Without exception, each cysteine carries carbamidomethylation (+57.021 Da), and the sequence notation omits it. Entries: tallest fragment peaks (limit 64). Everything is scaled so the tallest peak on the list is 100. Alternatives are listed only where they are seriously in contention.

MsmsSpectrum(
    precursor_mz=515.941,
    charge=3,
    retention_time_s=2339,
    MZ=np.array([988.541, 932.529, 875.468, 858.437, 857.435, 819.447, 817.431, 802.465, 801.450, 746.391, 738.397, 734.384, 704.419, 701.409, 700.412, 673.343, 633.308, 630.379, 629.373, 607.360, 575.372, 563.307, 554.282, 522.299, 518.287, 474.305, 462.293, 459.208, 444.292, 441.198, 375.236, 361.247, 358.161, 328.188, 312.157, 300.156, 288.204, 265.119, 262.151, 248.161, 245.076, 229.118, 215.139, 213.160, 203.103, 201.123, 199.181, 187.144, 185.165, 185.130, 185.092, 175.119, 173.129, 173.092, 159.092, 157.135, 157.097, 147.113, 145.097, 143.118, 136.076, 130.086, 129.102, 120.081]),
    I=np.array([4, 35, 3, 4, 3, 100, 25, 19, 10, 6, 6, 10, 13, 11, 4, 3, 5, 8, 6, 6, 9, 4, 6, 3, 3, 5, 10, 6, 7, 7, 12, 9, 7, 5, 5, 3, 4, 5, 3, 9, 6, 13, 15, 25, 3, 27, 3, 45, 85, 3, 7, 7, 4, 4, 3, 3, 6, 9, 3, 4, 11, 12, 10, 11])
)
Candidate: TTFAHLDANTVLSR
Probability: 0.90
Chemical formula: C67H108N20O22 | Monoisotopic mass: 1544.7947 Da | Share of listed intensity explained: 9% | Bond coverage: 8 of 13 | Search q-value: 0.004 | Order not fixed by the main ion series: F3-A4, D7-T10
Annotated peaks:
- y3, 375.236
- F immonium, 120.081
- y1, 175.119
- b2-18, 185.092
- y4, 474.305
- y10^2, 563.307
- y9, 988.541
- y8-17, 858.437
- y2, 262.151
- y8, 875.468
- b2, 203.103

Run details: Cysts and early stolons lysed, reduced/alkylated, proteolytically digested and cleaned up; label-free LC-MS/MS on an Orbitrap instrument; data processed in Proteome Discoverer. Experimental condition: organism: Turritopsis sp; material: cyst; treatment: mechanical injury. The proteins underwent trypsin digestion. MS instrument: LTQ Orbitrap | fragmentation: HCD.